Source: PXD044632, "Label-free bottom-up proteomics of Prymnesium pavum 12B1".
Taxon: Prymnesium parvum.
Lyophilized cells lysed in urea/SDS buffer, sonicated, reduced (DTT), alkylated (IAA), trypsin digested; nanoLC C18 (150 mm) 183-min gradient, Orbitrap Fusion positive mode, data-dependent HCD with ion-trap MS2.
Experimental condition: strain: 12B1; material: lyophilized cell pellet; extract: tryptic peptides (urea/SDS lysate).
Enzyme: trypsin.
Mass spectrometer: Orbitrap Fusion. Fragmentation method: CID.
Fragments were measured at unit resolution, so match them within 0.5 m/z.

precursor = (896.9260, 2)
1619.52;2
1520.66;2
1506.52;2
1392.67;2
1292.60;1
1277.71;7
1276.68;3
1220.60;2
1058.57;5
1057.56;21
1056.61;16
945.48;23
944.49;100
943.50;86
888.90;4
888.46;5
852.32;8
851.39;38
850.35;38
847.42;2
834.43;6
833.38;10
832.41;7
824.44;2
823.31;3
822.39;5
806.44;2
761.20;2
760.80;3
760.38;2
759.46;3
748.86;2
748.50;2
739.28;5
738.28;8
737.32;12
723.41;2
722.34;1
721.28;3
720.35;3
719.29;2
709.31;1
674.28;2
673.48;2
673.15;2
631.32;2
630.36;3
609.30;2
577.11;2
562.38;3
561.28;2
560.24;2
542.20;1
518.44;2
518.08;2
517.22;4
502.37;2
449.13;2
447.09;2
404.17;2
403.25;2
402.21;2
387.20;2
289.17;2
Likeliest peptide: LC(cam)QDGYIPSEQDVLR
Confidence in the match: 0.99
PTMs: carbamidomethylation on C2
Molecular formula: C76H121N21O27S
Calculated monoisotopic mass: 1791.8461 Da
Intensity explained: 40%
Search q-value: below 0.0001
Matched peaks:
m/z 630.36: y5
m/z 759.46: y6
m/z 943.50: y8
m/z 1056.61: y9
m/z 1276.68: y11
m/z 402.21: b3
m/z 517.22: b4
m/z 737.32: b6
m/z 850.35: b7
m/z 719.29: b6-H2O
m/z 720.35: b6-NH3
m/z 832.41: b7-H2O
m/z 833.38: b7-NH3
m/z 822.39: a7
m/z 834.43: b7-NH3 isotope